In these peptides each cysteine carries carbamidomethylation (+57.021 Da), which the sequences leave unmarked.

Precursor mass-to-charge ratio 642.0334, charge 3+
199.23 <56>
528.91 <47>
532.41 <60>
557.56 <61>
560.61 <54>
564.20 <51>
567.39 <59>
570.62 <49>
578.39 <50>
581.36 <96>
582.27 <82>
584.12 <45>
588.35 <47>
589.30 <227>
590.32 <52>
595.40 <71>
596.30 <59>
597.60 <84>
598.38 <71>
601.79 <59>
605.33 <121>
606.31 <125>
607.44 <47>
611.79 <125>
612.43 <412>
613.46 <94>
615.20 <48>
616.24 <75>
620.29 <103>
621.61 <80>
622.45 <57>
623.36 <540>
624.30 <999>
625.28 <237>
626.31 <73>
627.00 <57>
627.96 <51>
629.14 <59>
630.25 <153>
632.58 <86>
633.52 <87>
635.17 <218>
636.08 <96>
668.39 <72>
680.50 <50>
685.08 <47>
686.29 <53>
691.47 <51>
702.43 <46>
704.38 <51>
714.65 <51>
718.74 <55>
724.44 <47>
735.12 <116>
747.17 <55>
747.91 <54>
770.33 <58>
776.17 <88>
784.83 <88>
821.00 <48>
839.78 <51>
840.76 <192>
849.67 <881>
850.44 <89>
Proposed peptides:
  LIGTATVPLKDLIGDQNR: near certain
Modifications: none
Calculated mass: 1923.0789 Da
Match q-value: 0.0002
Organism: Equus caballus
Fragment matches: {"199.23": "a2", "589.30": "y5", "590.32": "y5 isotope", "611.79": "b12 2+", "635.17": "y11 2+", "668.39": "b13 2+", "702.43": "y6", "735.12": "y13 2+", "821.00": "y15 2+", "849.67": "y16 2+"}

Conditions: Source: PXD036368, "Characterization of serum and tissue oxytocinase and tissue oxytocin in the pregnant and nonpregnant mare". The sample material stems from Equus caballus. The digesting enzyme was trypsin. Tandem mass spectra were obtained on Orbitrap Fusion. Fragment m/z values are accurate only to about 0.5.